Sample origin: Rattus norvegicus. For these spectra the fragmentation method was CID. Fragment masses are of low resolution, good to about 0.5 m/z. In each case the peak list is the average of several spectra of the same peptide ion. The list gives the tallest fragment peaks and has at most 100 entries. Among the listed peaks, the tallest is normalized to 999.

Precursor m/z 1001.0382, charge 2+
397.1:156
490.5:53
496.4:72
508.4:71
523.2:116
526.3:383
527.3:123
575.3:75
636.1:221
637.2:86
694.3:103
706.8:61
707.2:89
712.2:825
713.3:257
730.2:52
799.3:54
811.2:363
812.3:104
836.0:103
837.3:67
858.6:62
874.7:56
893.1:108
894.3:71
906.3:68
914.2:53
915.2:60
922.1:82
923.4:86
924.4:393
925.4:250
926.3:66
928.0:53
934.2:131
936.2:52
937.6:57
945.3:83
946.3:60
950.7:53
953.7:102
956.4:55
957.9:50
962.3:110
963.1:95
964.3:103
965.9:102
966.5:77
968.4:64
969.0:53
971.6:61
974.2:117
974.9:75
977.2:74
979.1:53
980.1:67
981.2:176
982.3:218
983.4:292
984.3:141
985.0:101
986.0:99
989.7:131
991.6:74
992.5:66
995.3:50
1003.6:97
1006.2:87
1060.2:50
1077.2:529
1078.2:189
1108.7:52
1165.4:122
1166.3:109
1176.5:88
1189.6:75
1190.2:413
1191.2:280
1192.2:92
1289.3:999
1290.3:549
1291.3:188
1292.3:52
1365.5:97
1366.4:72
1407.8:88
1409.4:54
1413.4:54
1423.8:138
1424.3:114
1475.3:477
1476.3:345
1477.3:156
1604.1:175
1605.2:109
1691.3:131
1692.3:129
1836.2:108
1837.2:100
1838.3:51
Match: E[Glu->pyro-Glu]VQALIAEGIALVWESYK [confident]
Modified residues: cyclisation to pyroglutamate on E1
Elemental formula: C94H145N21O27
Calculated mass: 2000.0619 Da
Bond coverage: 11 of 17
Order taken from the database: V2-L5, G9-I10, S16-K18
Peak assignments: y3 397.1 | b5 523.2 | y4 526.3 | y4 isotope 527.3 | b6 636.1 | b6 isotope 637.2 | b7 707.2 | y5 712.2 | y5 isotope 713.3 | y6 811.2 | y6 isotope 812.3 | y7-H2O 906.3 | y7 924.4 | y7 isotope 925.4 | y17^2+ 945.3 | y8 995.3 | b11 1077.2 | b11 isotope 1078.2 | y10 1165.4 | y10 isotope 1166.3 | b13 1289.3 | b13 isotope 1290.3 | y12 1365.5 | y12 isotope 1366.4